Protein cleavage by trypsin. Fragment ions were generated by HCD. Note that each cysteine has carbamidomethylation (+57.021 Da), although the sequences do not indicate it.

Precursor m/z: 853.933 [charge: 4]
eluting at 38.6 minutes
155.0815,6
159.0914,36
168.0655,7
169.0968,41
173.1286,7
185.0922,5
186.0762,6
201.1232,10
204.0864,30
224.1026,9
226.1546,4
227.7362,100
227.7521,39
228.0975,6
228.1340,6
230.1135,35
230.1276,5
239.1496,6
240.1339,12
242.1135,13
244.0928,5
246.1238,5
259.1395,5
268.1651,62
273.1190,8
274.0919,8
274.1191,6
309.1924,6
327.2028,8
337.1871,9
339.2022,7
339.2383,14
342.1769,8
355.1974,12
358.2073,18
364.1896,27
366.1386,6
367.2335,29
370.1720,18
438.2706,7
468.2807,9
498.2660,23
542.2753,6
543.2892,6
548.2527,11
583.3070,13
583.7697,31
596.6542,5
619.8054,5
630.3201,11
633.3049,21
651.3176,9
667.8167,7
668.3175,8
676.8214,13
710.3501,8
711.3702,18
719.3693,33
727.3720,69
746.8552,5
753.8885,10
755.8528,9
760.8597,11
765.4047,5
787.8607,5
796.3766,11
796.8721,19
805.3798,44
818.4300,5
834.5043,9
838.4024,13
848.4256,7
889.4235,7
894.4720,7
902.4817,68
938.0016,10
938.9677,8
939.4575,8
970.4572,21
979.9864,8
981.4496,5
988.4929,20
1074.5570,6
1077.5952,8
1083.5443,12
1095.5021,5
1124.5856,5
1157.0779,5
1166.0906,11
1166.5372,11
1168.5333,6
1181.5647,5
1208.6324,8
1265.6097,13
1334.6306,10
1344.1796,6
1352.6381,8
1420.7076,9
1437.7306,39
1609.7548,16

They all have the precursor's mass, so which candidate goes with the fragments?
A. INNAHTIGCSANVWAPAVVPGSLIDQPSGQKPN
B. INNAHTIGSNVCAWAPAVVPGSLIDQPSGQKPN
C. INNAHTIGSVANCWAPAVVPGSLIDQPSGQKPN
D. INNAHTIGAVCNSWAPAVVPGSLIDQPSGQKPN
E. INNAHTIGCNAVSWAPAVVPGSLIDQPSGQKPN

Select E (INNAHTIGCNAVSWAPAVVPGSLIDQPSGQKPN).

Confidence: secure, 99%
Peak identities:
| m/z | ion |
|---|---|
| 230.11 | y(2) |
| 358.21 | y(3) |
| 543.29 | y(5) |
| 630.32 | y(6) |
| 727.37 | y(7) |
| 364.19 | y(7)^2+ |
| 970.46 | y(9) |
| 1083.54 | y(10) |
| 542.28 | y(10)^2+ |
| 1437.73 | y(14) |
| 719.37 | y(14)^2+ |
| 818.43 | y(16)^2+ |
| 902.48 | y(18)^2+ |
| 938.00 | y(19)^2+ |
| 1074.56 | y(21)^2+ |
| 228.13 | b(2) |
| 342.18 | b(3) |
| 651.32 | b(6) |
| 981.45 | b(9) |
| 1095.50 | b(10) |
| 548.25 | b(10)^2+ |
| 1166.54 | b(11) |
| 583.77 | b(11)^2+ |
| 1265.61 | b(12) |
| 633.30 | b(12)^2+ |
| 1352.64 | b(13) |
| 676.82 | b(13)^2+ |
| 1609.75 | b(15) |
| 805.38 | b(15)^2+ |
| 889.42 | b(17)^2+ |
| 938.97 | b(18)^2+ |
| 988.49 | b(19)^2+ |
| 710.35 | y(7)-NH3 |
| 838.40 | y(8)-NH3 |
| 1420.71 | y(14)-NH3 |
| 1334.63 | b(13)-H2O |
| 667.82 | b(13)-H2O^2+ |
| 760.86 | b(14)-H2O^2+ |
| 796.38 | b(15)-H2O^2+ |
| 796.87 | b(15)-NH3^2+ |
| 979.99 | b(19)-NH3^2+ |
| 1157.08 | b(23)-NH3^2+ |
| 155.08 | int. PG |
| 169.10 | int. AP |
| 173.13 | int. SL-CO |
| 185.09 | int. PS |
| 201.12 | int. SL |
| 224.10 | int. PGS-H2O |
| 226.15 | int. KP |
| 240.13 | int. APA |
| 242.11 | int. PGS |
| 244.09 | int. DQ |
| 246.12 | int. SW-CO |
| 268.17 | int. PAV |
| 273.12 | int. SGQ |
| 274.12 | int. SW |
| 339.20 | int. APAV |
| 355.20 | int. PGSL |
| 367.23 | int. PAVV |
| 370.17 | int. QPSG |
| 468.28 | int. PGSLI |
| 498.27 | int. PSGQK |
| 583.31 | int. PGSLID |
| 159.09 | imm. W |
| 668.32 | b(13)-H2O^2+ 13C |